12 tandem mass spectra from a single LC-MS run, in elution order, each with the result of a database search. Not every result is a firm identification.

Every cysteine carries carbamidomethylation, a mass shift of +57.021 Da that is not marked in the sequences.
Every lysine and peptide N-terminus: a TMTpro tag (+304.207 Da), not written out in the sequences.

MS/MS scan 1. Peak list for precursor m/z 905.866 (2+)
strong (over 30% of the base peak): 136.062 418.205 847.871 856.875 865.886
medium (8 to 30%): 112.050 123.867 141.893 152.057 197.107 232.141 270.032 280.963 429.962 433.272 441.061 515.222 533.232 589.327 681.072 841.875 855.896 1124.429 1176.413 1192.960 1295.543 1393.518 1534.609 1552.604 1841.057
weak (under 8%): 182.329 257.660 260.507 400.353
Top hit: QSS[Phospho]SEQCSDGEGR - toss-up / QS[Phospho]SSEQCSDGEGR - long shot
These differ only in where the modification sits.
Taxon: Homo sapiens
Neutral mass: 1809.717 Da
Fragment ions under the best match:
- 232.141: y2
- 418.205: y4
- 433.272: b1
- 515.222: y5-H2O
- 533.232: y5
- 589.327: b3-H3PO4
- 856.875: precursor-H3PO4++
- 1124.429: y10
- 1295.543: b9-H3PO4
- 1393.518: b9

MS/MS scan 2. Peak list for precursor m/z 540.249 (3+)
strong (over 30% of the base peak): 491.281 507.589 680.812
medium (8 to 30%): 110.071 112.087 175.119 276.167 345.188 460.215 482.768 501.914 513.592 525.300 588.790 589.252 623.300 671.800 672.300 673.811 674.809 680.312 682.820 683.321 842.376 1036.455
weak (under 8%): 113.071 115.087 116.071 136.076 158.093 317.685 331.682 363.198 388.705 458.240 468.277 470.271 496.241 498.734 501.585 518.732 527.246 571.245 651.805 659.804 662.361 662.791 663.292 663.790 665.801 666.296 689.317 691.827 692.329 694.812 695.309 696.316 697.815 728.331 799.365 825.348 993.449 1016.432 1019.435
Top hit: YGHNREDS[Phospho]TR - near certain
Chemical formula: C57[13C]7H101N20[15N]2O25P
Taxon: Homo sapiens
Neutral mass: 1617.725 Da
Order taken from the database: R5-D7
Fragment ions:
- 110.071: imm. H
- 112.087: imm. R-NH3
- 136.076: imm. Y
- 158.093: y1-NH3
- 175.119: y1
- 276.167: y2
- 331.682: b3++
- 345.188: y3-H3PO4
- 388.705: b4++
- 458.240: b5-NH3++
- 460.215: y4-H3PO4
- 468.277: b1
- 498.734: y8-H3PO4++
- 507.589: precursor-H3PO4+++
- 525.300: b2
- 527.246: y9-H3PO4++
- 588.790: b7++
- 589.252: y5-H3PO4
- 623.300: b8-H3PO4++
- 662.361: b3
- 663.292: b8-H2O++
- 663.790: b8-H2O++ isotope

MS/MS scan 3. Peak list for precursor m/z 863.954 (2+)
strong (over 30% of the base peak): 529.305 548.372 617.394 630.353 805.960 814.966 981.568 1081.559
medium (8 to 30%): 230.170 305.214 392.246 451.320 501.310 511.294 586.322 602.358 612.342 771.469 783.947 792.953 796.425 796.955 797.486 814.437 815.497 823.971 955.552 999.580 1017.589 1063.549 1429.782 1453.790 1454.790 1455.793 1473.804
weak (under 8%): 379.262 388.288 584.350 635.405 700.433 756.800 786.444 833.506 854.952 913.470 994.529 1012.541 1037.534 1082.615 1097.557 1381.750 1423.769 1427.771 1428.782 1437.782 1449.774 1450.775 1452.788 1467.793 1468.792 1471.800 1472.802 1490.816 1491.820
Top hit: SHTPSPTS[Phospho]PK - very likely / SHTPSPT[Phospho]SPK - long shot
These differ only in where the modification sits.
Chemical formula: C60[13C]14H122N15[15N]4O25P
Taxon: Homo sapiens
Neutral mass: 1725.893 Da
Order taken from the database: P4-S5, P6-T7
Fragment ions under the best match:
- 305.214: tag ion
- 392.246: b1
- 451.320: y1
- 501.310: a2
- 511.294: b2-H2O
- 529.305: b2
- 548.372: y2
- 602.358: a3
- 612.342: b3-H2O
- 617.394: y3-H3PO4
- 630.353: b3
- 786.444: a5
- 796.425: b5-H2O
- 814.437: b5
- 814.966: precursor-H3PO4++
- 815.497: y5-H3PO4
- 854.952: precursor-H2O++
- 913.470: y5
- 994.529: b7-H2O
- 999.580: y7-H3PO4
- 1012.541: b7
- 1081.559: b8-H3PO4
- 1097.557: y7

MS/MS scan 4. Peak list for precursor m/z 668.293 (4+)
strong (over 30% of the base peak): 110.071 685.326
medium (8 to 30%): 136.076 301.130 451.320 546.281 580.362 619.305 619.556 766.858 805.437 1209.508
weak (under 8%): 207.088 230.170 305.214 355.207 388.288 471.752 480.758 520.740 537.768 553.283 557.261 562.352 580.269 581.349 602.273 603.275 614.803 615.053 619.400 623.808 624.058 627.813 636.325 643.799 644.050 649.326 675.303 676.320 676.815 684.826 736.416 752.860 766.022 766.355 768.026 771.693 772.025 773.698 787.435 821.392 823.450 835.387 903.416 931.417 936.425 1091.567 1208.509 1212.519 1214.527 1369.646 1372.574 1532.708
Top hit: RHQYSDYDYHS[Phospho]SS[Phospho]EK - likely / RHQYSDYDYHS[Phospho]S[Phospho]SEK - long shot
These differ only in where the modification sits.
Taxon: Homo sapiens
Neutral mass: 2669.143 Da
Fragment ions under the best match:
- 110.071: imm. H
- 136.076: imm. Y
- 301.130: internal YH
- 305.214: tag ion
- 355.207: b3-NH3++
- 451.320: y1
- 520.740: y6-H3PO4++
- 537.768: b6-NH3++
- 546.281: b6++
- 557.261: b10+++
- 562.352: y2-H2O
- 580.362: y2
- 581.349: b2-NH3
- 602.273: y7-H3PO4++
- 619.305: b7-NH3++
- 627.813: b7++
- 643.799: precursor-H3PO4++++
- 644.050: precursor-H3PO4++++ isotope
- 676.320: b8-H2O++
- 676.815: b8-NH3++
- 685.326: b8++
- 736.416: y4-H3PO4
- 766.858: b9++
- 835.387: b10++
- 903.416: y5-H3PO4
- 1369.646: b8
- 1532.708: b9

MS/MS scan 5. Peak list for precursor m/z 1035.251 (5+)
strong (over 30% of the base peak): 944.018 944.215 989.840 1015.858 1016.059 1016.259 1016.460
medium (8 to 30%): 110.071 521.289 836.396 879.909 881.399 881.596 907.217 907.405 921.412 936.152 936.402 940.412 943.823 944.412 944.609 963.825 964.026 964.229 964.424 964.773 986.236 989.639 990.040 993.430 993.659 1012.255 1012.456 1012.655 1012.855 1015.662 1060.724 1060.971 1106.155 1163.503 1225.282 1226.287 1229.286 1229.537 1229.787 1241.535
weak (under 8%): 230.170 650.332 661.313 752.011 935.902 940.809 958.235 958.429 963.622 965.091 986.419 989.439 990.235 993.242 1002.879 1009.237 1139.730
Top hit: TDEADAEERGPEENYSRPEAPNEFYDGDHDNDKES[Phospho]DVEI - toss-up / TDEADAEERGPEENYSRPEAPNEFY[Phospho]DGDHDNDKESDVEI - long shot / TDEADAEERGPEENY[Phospho]SRPEAPNEFYDGDHDNDKESDVEI - long shot / TDEADAEERGPEENYS[Phospho]RPEAPNEFYDGDHDNDKESDVEI - long shot
These differ only in where the modification sits.
Taxon: Homo sapiens
Neutral mass: 5171.219 Da
Fragment ions under the best match:
- 110.071: imm. H
- 521.289: b2
- 650.332: b3
- 661.313: b9++
- 752.011: b17+++
- 836.396: b5
- 879.909: y13-H3PO4++
- 921.412: b22+++
- 986.419: y14++
- 1015.662: precursor-H3PO4^5
- 1106.155: b26+++
- 1163.503: b28+++

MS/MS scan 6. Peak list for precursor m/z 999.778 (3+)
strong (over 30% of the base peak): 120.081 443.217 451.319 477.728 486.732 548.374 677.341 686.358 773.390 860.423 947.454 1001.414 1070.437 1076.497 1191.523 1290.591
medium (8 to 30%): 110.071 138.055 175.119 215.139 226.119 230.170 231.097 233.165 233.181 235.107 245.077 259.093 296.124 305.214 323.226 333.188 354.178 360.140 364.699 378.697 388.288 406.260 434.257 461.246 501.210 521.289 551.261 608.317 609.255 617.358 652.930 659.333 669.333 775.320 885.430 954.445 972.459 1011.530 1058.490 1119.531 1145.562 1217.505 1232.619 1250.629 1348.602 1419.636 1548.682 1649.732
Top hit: ESSS[Phospho]PESFITEEVDESSSPQQGTR - very likely / ESS[Phospho]SPESFITEEVDESSSPQQGTR - long shot
These differ only in where the modification sits.
Chemical formula: C114[13C]7H191N30[15N]2O54P
Taxon: Homo sapiens
Neutral mass: 2996.312 Da
Order taken from the database: P5-E6, S7-I9, P19-Q20, G22-T23
Fragment ions under the best match:
- 120.081: imm. F
- 175.119: y1
- 215.139: internal IT
- 226.119: internal PQ
- 231.097: internal TE
- 235.107: internal SF
- 245.077: internal DE
- 259.093: internal EE
- 305.214: tag ion
- 333.188: y3
- 354.178: internal PQQ
- 360.140: internal TEE
- 406.260: a1
- 434.257: b1
- 461.246: y4
- 521.289: b2
- 608.317: b3
- 669.333: y6-NH3
- 677.341: b4-H3PO4
- 686.358: y6
- 773.390: y7
- 775.320: b4
- 860.423: y8
- 947.454: y9
- 1001.414: b6
- 1058.490: y10-H2O
- 1070.437: b7-H2O
- 1076.497: y10
- 1191.523: y11
- 1217.505: b8-H2O
- 1250.629: b9-H3PO4
- 1290.591: y12
- 1348.602: b9
- 1419.636: y13
- 1548.682: y14
- 1649.732: y15

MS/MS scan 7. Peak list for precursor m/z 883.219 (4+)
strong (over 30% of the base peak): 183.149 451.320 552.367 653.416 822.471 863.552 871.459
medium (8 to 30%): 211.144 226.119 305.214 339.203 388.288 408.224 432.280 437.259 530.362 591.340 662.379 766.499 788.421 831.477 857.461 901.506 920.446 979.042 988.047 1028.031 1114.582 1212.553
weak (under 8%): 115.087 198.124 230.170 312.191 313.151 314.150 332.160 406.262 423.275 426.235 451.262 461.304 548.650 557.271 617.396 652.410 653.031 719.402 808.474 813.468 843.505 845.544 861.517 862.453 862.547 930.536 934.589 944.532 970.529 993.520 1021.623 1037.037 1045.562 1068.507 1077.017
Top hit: TGQAGS[Phospho]LSGS[Phospho]PKPFSPQLSAPITTK - very likely / TGQAGS[Phospho]LS[Phospho]GSPKPFSPQLSAPITTK - long shot
These differ only in where the modification sits.
Chemical formula: C132[13C]21H254N32[15N]6O51P2
Taxon: Homo sapiens
Neutral mass: 3528.847 Da
Order taken from the database: G2-Q3, S6-K12, P13-L18
Fragment ions under the best match:
- 183.149: internal PI-CO
- 198.124: internal PQ-CO
- 211.144: internal PI
- 226.119: internal PQ
- 305.214: tag ion
- 312.191: internal PIT
- 313.151: internal SPQ
- 314.150: internal PFS-H2O
- 332.160: internal PFS
- 339.203: internal PQL
- 406.262: b1
- 423.275: y5-H2O++
- 426.235: internal SPQL
- 432.280: y5++
- 451.320: y1
- 530.362: internal PK
- 552.367: y2
- 557.271: internal PFSPQ
- 591.340: b3
- 653.416: y3
- 662.379: b4
- 719.402: b5
- 766.499: y4
- 788.421: b6-H3PO4
- 845.544: y5-H2O
- 861.517: internal PKPFS
- 863.552: y5
- 871.459: b12-H3PO4++
- 901.506: b7-H3PO4
- 920.446: b12++
- 934.589: y6
- 993.520: b14-H3PO4++
- 1021.623: y7
- 1037.037: b15-H3PO4++
- 1045.562: b9-H3PO4
- 1068.507: b8-H2O
- 1077.017: b15-H2O++
- 1212.553: b10-H3PO4

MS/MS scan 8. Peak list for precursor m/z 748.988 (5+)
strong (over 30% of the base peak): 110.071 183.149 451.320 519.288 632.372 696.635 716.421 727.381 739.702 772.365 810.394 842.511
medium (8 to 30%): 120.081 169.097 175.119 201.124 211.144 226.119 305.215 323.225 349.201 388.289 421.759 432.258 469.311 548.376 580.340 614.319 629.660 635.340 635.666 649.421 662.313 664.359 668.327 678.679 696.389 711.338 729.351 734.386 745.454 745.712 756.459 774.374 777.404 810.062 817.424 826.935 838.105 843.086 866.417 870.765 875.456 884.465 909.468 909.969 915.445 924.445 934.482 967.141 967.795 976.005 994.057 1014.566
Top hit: SPGCRPLPSAGS[Phospho]PTPTTHEIVTVGDPLLSSGLR - likely / S[Phospho]PGCRPLPSAGSPTPTTHEIVTVGDPLLSSGLR - long shot
These differ only in where the modification sits.
Taxon: Homo sapiens
Neutral mass: 3739.904 Da
Fragment ions under the best match:
- 110.071: imm. H
- 175.119: y1
- 183.149: internal PL-CO
- 201.124: internal VT
- 211.144: internal PL
- 305.215: tag ion
- 421.759: y8++
- 432.258: y4
- 519.288: y5
- 632.372: y6
- 664.359: b10++
- 727.381: b12-H3PO4++
- 729.351: b18+++
- 745.454: y7
- 772.365: b19+++
- 810.062: b20+++
- 810.394: b20+++ isotope
- 842.511: y8
- 843.086: b21+++
- 866.417: b14-H2O++
- 915.445: b15-NH3++
- 967.141: b25+++
- 976.005: b17-H3PO4++
- 1014.566: y10

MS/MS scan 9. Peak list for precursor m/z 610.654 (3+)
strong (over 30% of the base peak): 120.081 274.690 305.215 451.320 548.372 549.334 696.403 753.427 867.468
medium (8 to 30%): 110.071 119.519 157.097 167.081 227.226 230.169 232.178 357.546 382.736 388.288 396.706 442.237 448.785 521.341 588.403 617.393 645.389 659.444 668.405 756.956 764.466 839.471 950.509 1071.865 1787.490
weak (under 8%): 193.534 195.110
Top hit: PFFGNTFS[Phospho]PK - near certain
Chemical formula: C72[13C]14H127N14[15N]4O23P
Taxon: Homo sapiens
Neutral mass: 1828.940 Da
Order taken from the database: P1-F2, T6-S8
Fragment ions:
- 120.081: imm. F
- 274.690: y2++
- 305.215: tag ion
- 382.736: y4-H3PO4++
- 451.320: y1
- 521.341: a2
- 548.372: y2
- 549.334: b2
- 617.393: y3-H3PO4
- 668.405: a3
- 696.403: b3
- 753.427: b4
- 764.466: y4-H3PO4
- 839.471: a5
- 867.468: b5
- 950.509: b6-H2O

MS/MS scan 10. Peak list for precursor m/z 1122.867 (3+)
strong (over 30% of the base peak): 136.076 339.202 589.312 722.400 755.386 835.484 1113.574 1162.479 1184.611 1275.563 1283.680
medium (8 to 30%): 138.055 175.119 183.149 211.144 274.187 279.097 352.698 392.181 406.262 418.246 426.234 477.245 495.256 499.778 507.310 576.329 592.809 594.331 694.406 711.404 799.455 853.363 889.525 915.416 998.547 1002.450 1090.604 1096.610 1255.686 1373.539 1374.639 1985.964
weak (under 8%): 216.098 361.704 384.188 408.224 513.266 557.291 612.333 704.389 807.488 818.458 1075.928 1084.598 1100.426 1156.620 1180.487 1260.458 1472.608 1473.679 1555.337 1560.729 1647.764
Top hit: TTSQLYDAVPIQSSVVLCSCPS[Phospho]PSMVR - very likely
Chemical formula: C134[13C]7H234N35[15N]2O49PS3
Taxon: Homo sapiens
Neutral mass: 3365.579 Da
Order taken from the database: S3-Q4, P10-V15, S19-C20, P21-S22, P23-M25
Fragment ions:
- 136.076: imm. Y
- 175.119: y1
- 183.149: internal PI-CO
- 211.144: internal PI
- 216.098: internal SQ
- 274.187: y2
- 279.097: internal YD
- 339.202: internal PIQ
- 392.181: internal LYD
- 406.262: b1
- 426.234: internal PIQS
- 507.310: b2
- 513.266: internal PIQSS
- 576.329: b3-H2O
- 589.312: y5
- 612.333: internal PIQSSV
- 694.406: a4
- 704.389: b4-H2O
- 722.400: b4
- 755.386: y7-H3PO4
- 807.488: a5
- 818.458: b5-NH3
- 835.484: b5
- 853.363: y7
- 915.416: y8-H3PO4
- 998.547: b6
- 1002.450: y9-H3PO4
- 1100.426: y9
- 1113.574: b7
- 1156.620: a8
- 1162.479: y10-H3PO4
- 1184.611: b8
- 1255.686: a9
- 1260.458: y10
- 1275.563: y11-H3PO4
- 1283.680: b9
- 1373.539: y11
- 1374.639: y12-H3PO4
- 1472.608: y12
- 1560.729: y14-H3PO4
- 1647.764: y15-H3PO4
- 1985.964: y18-H3PO4

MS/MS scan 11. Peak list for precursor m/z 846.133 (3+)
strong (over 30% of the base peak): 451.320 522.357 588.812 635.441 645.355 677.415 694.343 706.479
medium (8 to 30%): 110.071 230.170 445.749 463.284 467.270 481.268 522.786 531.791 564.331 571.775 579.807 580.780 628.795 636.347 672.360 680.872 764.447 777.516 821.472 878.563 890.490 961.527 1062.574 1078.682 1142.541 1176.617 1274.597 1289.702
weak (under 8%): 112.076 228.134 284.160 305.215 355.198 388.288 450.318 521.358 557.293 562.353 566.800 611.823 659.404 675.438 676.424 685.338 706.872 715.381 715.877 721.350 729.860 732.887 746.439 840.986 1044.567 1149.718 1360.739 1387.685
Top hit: SATLSGS[Phospho]ATNLASLTAALAK - near certain
Chemical formula: C94[13C]14H189N24[15N]4O38P
Taxon: Homo sapiens
Neutral mass: 2535.377 Da
Order taken from the database: S1-A2, S7-N10, S13-L14
Fragment ions:
- 228.134: internal NL
- 305.215: tag ion
- 451.320: y1
- 463.284: b2
- 522.357: y2
- 564.331: b3
- 635.441: y3
- 659.404: b4-H2O
- 677.415: b4
- 706.479: y4
- 746.439: b5-H2O
- 764.447: b5
- 777.516: y5
- 821.472: b6
- 878.563: y6
- 890.490: b7-H3PO4
- 961.527: b8-H3PO4
- 1062.574: b9-H3PO4
- 1078.682: y8
- 1142.541: b9-H2O
- 1149.718: y9
- 1176.617: b10-H3PO4
- 1274.597: b10
- 1289.702: b11-H3PO4
- 1360.739: b12-H3PO4
- 1387.685: b11

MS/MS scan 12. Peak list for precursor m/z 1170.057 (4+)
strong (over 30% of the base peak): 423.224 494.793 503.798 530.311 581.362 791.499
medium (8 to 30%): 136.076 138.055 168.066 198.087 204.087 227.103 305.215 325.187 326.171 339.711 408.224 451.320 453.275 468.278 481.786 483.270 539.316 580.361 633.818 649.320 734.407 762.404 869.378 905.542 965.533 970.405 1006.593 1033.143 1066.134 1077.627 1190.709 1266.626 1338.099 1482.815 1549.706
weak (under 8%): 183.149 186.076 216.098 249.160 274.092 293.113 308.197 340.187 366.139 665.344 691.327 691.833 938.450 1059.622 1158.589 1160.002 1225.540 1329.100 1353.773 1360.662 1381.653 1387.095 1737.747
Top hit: YLPLNTALYEPPLDPELPALDSDGDS[Phospho]DDGEDGRGDEK - very likely
Chemical formula: C187[13C]14H309N44[15N]4O77P
Taxon: Homo sapiens
Neutral mass: 4676.199 Da
Order taken from the database: P3-L4, P11-D14, P15-D27, G29-D31, G32-D35
Fragment ions:
- 136.076: imm. Y
- 198.087: internal NT-H2O
- 216.098: internal NT
- 227.103: internal EP
- 293.113: internal YE
- 305.215: tag ion
- 308.197: internal PPL
- 325.187: internal PLN
- 326.171: internal PLD
- 340.187: internal PEL
- 423.224: internal PPLD
- 451.320: y1
- 468.278: b1
- 483.270: y6++
- 580.361: y2
- 581.362: b2
- 633.818: y9++
- 649.320: internal PPLDPE
- 691.327: y10++
- 691.833: y10++ isotope
- 734.407: y4-H2O
- 791.499: b4
- 869.378: y14-H3PO4++
- 905.542: b5
- 965.533: y6
- 970.405: y16-H3PO4++
- 1006.593: b6
- 1059.622: b7-H2O
- 1077.627: b7
- 1190.709: b8
- 1266.626: y9
- 1338.099: y23-H3PO4++
- 1353.773: b9
- 1381.653: y10
- 1387.095: y23++
- 1482.815: b10
- 1737.747: y14-H3PO4

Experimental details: Origin (species): Homo sapiens. Sample conditions: strain: HEC-50B; material: cells; time: 12 days culture; extract: phosphopeptides (Fe-NTA enrichment); mixed conditions: wild type and MAPK14 knockout, 2D monolayer and 3D spheroid; fraction: 1. Protease used: trypsin. The fragmentation method was HCD, and the measurements were made on Orbitrap Exploris 480.